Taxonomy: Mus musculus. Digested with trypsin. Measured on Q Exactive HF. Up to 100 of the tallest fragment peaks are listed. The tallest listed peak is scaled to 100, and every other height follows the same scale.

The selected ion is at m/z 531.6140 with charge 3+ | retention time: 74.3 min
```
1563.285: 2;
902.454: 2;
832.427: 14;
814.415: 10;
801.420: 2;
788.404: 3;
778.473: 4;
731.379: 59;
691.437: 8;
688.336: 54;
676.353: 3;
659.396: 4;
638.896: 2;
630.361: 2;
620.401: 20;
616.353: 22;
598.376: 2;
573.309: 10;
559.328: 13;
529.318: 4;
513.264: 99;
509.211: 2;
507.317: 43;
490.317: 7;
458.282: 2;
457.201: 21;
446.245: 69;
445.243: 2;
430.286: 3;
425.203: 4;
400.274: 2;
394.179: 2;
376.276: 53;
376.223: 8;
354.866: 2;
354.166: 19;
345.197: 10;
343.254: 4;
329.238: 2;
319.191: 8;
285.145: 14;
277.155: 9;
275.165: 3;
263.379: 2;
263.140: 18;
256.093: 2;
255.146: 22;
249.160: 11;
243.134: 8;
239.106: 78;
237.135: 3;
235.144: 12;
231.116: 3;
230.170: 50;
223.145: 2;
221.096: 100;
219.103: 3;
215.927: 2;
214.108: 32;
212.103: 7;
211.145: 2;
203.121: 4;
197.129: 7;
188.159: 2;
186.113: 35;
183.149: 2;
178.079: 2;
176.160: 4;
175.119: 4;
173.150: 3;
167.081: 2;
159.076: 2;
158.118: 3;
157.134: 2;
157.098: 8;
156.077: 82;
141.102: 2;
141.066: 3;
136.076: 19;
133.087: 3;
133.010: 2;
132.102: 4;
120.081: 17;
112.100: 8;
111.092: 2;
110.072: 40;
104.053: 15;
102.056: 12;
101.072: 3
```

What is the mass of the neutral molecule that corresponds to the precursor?
Computed: 1591.820 Da. Method: (m/z − 1.00728) × 3.

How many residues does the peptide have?
Length: 12 residues.

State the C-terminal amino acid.
Histidine, i.e. H.

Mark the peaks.
Imm-M: 104.053
Imm-H: 110.072
Imm-Y: 136.076
y1: 156.077
whole tag: 230.170
y2-H2O: 237.135
y2: 255.146
int(VYL): 376.223
int(MVY): 394.179
b2: 446.245
b3: 559.328
b4: 616.353
y5: 630.361
b5: 731.379
b6-H2O: 814.415
b6: 832.427

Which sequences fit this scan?
[TMT6plex]-TDIGDTMVYLVH
Reliability: 99%
Runners-up: none

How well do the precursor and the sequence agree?
The calculated m/z is 531.6112, so the error is +5.2 ppm.

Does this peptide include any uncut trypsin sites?
It has none.

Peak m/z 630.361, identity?
That peak, m/z 630.361, is y5: the last 5 residues (VYLVH), charge 1+.

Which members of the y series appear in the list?
y1, y2 and y5.